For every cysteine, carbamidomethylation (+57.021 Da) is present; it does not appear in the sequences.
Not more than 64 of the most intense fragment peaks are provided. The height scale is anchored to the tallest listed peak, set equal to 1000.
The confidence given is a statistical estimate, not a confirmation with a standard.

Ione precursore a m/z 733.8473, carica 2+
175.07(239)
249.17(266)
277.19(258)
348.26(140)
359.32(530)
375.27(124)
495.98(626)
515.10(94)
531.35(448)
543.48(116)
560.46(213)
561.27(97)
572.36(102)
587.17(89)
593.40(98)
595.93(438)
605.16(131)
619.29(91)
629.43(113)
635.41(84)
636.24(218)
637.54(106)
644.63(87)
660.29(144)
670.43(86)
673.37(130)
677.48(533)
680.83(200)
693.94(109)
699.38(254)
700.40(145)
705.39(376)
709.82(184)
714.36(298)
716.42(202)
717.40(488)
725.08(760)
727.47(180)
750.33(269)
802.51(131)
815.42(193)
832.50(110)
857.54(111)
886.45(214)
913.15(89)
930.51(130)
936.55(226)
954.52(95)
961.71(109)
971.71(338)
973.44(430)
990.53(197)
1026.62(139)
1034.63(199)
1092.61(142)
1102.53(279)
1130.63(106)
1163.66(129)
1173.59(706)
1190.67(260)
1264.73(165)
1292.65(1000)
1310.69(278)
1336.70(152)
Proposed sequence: IYAESADADRAER - secure
Chemical formula: C60H95N19O24; Theoretical neutral mass: 1465.6797 Da; Precursor error: +0.2 ppm; Bonds covered: 10 of 12
What each peak is:
175.07(239) y1+
249.17(266) a2+
277.19(258) b2+
348.26(140) b3+
359.32(530) y6++
375.27(124) y3+
495.98(626) y9++
515.10(94) unknown
531.35(448) y4+
543.48(116) unknown
560.46(213) y10++
561.27(97) unknown
572.36(102) unknown
587.17(89) unknown
593.40(98) unknown
595.93(438) y11++
605.16(131) unknown
619.29(91) unknown
629.43(113) unknown
635.41(84) b6+
636.24(218) unknown
637.54(106) unknown
644.63(87) unknown
660.29(144) unknown
670.43(86) unknown
673.37(130) unknown
677.48(533) y12++
680.83(200) unknown
693.94(109) unknown
699.38(254) y6-H2O+
700.40(145) unknown
705.39(376) unknown
709.82(184) unknown
714.36(298) unknown
716.42(202) unknown
717.40(488) y6+
725.08(760) precursor-H2O++
727.47(180) unknown
750.33(269) b7+
802.51(131) unknown
815.42(193) y7-NH3+
832.50(110) y7+
857.54(111) unknown
886.45(214) y8-NH3+
913.15(89) unknown
930.51(130) unknown
936.55(226) b9+
954.52(95) unknown
961.71(109) unknown
971.71(338) unknown
973.44(430) y9-NH3+
990.53(197) y9+
1026.62(139) unknown
1034.63(199) unknown
1092.61(142) b10+
1102.53(279) y10-NH3+
1130.63(106) unknown
1163.66(129) b11+
1173.59(706) y11-NH3+
1190.67(260) y11+
1264.73(165) unknown
1292.65(1000) b12+
1310.69(278) unknown
1336.70(152) unknown

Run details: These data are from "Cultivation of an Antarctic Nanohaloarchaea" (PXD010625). Recorded for this sample: run type: fraction series; organism: Candidatus Nanohaloarchaeum antarcticus with Halorubrum lacusprofundi (enrichment co-culture); material: cells (whole cell protein extract); extract: SDS-PAGE gel slice, in-gel trypsin digest; fraction: gel slice 52-95 kDa. Peptides were generated by digestion with trypsin. Recorded on Orbitrap Fusion Lumos. Low-resolution MS/MS; allow 0.5 m/z on fragment masses.